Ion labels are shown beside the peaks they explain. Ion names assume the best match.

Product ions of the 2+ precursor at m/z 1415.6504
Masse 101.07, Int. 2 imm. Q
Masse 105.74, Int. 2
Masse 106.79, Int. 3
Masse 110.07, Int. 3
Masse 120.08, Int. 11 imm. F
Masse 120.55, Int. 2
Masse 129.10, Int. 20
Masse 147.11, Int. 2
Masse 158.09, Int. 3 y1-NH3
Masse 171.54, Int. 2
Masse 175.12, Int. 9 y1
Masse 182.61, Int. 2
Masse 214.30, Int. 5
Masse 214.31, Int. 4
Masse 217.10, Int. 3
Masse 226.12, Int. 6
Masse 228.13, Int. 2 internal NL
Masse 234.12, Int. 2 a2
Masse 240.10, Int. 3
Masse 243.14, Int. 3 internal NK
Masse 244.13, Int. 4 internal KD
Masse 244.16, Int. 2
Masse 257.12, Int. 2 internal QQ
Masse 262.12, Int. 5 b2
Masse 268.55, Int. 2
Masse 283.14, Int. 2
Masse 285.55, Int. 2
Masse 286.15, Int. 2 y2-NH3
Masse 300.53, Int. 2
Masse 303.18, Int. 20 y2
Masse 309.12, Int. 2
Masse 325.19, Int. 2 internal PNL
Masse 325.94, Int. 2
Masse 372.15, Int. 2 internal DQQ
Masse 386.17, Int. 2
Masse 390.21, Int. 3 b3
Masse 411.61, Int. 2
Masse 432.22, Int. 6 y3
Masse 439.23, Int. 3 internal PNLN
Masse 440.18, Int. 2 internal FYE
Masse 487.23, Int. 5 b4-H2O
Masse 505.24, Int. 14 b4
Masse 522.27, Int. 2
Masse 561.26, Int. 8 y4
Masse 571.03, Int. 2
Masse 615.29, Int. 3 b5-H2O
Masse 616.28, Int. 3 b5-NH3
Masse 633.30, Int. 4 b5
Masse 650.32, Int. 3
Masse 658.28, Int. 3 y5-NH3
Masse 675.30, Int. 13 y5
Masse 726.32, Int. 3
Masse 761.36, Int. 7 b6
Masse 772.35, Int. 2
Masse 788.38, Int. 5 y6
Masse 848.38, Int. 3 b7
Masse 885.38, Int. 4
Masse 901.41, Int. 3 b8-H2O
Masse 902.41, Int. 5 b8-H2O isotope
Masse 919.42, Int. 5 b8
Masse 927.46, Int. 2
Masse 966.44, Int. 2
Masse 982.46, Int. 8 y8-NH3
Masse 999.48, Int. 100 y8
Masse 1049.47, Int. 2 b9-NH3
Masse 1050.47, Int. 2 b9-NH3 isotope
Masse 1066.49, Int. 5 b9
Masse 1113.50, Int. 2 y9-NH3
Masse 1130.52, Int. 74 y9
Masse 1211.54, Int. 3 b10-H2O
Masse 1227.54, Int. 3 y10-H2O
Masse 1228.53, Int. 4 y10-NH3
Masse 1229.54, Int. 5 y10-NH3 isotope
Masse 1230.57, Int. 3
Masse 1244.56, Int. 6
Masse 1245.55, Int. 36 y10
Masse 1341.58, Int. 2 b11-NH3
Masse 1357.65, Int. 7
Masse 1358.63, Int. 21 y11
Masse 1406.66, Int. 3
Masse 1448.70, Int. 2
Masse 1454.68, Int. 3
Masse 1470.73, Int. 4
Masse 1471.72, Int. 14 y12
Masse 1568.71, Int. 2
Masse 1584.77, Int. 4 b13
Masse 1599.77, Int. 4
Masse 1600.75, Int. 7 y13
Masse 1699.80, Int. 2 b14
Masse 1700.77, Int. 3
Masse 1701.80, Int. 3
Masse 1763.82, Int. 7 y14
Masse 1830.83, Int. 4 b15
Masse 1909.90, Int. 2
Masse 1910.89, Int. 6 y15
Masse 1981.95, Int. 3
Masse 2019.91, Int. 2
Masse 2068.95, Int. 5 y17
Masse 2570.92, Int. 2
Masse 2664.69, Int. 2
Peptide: FNKDQQSAFYEILN(+0.98)MPNLNEEQR as its M+1 isotope, probability 90%
Modifications: deamidation on N14
Theoretical neutral mass: 2828.3076 Da
Protein match: Immunoglobulin G-binding protein A (spa, P38507)
Residues: 100-122
Taxon: Staphylococcus aureus
Precursor neutral mass: 2829.286 Da (M+1 peak)

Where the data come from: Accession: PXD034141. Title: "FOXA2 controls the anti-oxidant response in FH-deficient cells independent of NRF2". Derived from Mus musculus. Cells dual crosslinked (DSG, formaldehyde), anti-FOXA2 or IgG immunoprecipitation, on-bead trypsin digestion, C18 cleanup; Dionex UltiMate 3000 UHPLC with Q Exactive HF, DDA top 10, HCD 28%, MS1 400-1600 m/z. The sample: strain: Fh1fl/fl cell line; material: cells; genotype: wild type (Fh1 floxed); treatment: normal IgG pull-down; time: 48 hours culture; extract: RIME immunoprecipitation, on-bead tryptic digest. The protease used was trypsin. Acquired on Q Exactive HF with HCD.